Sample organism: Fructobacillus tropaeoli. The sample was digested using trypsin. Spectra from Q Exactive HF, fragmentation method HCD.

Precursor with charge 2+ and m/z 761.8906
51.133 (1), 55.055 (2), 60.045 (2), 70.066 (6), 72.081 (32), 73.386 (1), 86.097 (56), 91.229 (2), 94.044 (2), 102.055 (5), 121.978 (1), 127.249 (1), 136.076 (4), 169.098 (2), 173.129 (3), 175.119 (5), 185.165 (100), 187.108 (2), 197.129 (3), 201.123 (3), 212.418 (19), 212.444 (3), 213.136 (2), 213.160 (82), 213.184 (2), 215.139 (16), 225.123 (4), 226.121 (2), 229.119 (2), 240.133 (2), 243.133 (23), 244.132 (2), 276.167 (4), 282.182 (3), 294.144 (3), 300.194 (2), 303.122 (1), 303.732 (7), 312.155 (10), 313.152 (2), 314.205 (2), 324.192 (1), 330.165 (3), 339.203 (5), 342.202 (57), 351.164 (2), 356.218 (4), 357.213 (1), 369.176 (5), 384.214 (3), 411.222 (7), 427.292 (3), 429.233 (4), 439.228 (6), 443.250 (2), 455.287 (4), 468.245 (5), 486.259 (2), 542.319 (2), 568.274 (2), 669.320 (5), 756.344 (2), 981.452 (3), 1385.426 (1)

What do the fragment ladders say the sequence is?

The 2+ precursor ion, m/z 761.8906, has neutral mass 1521.767 Da.

Beginning at water plus a proton (19.018), read the y ions from the C-terminus:
y1 175.119: +156.101 = R
y2 276.167: +101.048 = T
y3 439.228: +163.061 = Y
y4 568.274: +129.046 = E
y5 669.320: +101.046 = T
y6 756.344: +87.024 = S
y 981.452: +225.108 = a gap that fits P + Q (order open)
Gap between the last y ion and the whole peptide (MH+): 541.32 = an unread stretch

b-ion series, N-terminus onward, starting at 1.007 (a proton):
b2 213.160: +212.153 = a gap that fits L/I + V (order open)
b3 342.202: +129.042 = E
b4 455.287: +113.085 = L/I
b5 542.319: +87.032 = S

That gives {212.153}ELS{225.108}STEYTR; these steps do not settle the rest. Read L as L or I.

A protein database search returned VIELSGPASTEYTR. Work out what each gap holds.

Gap 212.153 -> VI (212.152)
Gap 225.108 -> GPA (225.111)
Peptide mass: 1521.767 Da (calculated).

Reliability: 0.99
Identified fragments: 175.12 = y1, 276.17 = y2, 439.23 = y3, 568.27 = y4, 669.32 = y5, 756.34 = y6, 981.45 = y9, 213.16 = b2, 342.20 = b3, 455.29 = b4, 542.32 = b5, 324.19 = b3-H2O, 185.17 = a2, 314.21 = a3, 427.29 = a4, 169.10 = internal PA, 173.13 = internal LS-CO, 201.12 = internal LS, 215.14 = internal IE-CO, 225.12 = internal IE-H2O, 226.12 = internal GPA, 243.13 = internal IE, 312.16 = internal ELS-H2O, 313.15 = internal SGPA, 330.17 = internal ELS, 356.22 = internal IEL, 443.25 = internal IELS, 60.05 = S immonium, 70.07 = P immonium, 72.08 = V immonium, 86.10 = L/I immonium, 102.06 = E immonium, 136.08 = Y immonium